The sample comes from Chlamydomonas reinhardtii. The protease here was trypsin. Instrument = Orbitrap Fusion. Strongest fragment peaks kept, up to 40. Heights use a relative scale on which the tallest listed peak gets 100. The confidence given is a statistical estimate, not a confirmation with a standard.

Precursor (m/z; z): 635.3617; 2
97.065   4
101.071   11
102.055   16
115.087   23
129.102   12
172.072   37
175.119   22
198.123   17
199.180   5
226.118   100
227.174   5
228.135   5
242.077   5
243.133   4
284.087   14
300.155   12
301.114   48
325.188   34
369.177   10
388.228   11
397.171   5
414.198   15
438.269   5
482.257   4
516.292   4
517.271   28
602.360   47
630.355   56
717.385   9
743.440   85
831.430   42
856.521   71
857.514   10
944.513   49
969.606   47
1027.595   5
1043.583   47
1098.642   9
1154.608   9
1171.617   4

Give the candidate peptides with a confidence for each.
NGELLLLENVR, firm, 99%

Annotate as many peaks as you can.
175.119 (y1), 388.228 (y3), 517.271 (y4), 630.355 (y5), 743.440 (y6), 856.521 (y7), 969.606 (y8), 1098.642 (y9), 172.072 (b2), 301.114 (b3), 414.198 (b4), 284.087 (b3-NH3), 397.171 (b4-NH3), 199.180 (int LL-CO), 227.174 (int LL), 243.133 (int EL), 300.155 (int GEL), 102.055 (imm. E)